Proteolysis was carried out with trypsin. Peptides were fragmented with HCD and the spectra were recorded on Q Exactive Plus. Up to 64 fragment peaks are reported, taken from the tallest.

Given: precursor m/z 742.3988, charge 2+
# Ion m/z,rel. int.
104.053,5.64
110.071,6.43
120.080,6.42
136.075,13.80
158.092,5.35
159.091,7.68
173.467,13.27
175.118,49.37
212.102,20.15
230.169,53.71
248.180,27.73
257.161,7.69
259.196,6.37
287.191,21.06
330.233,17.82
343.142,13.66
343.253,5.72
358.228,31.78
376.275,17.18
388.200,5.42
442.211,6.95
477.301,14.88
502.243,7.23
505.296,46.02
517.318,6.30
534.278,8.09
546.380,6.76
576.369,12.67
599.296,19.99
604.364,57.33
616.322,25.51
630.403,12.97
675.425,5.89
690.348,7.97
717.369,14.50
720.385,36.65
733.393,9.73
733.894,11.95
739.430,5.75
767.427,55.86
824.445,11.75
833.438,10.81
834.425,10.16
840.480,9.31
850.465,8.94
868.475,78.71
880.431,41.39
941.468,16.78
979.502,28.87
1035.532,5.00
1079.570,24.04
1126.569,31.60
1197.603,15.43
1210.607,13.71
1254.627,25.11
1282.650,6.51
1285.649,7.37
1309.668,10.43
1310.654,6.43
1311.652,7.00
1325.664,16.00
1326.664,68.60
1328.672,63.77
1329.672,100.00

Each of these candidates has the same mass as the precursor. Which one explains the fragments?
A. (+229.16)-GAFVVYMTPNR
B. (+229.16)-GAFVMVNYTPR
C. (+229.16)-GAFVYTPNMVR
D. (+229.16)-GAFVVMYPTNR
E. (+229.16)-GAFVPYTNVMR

Candidate C: (+229.16)-GAFVYTPNMVR.

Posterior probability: 0.99
Ions assigned:
175.118,y1
616.322,y5
717.369,y6
880.431,y7
979.502,y8
1126.569,y9
1197.603,y10
287.191,b1
358.228,b2
505.296,b3
604.364,b4
767.427,b5
868.475,b6
1079.570,b8
1210.607,b9
1309.668,b10
158.092,y1-NH3
257.161,y2-NH3
388.200,y3-NH3
502.243,y4-NH3
599.296,y5-NH3
850.465,b6-H2O
259.196,a1
330.233,a2
477.301,a3
576.369,a4
739.430,a5
840.480,a6
733.393,prec-H2O^2+
212.102,internal PN
343.142,internal PNM
442.211,internal PNMV
104.053,imm(M)
120.080,imm(F)
136.075,imm(Y)
230.169,whole tag
733.894,prec-H2O^2+ isotope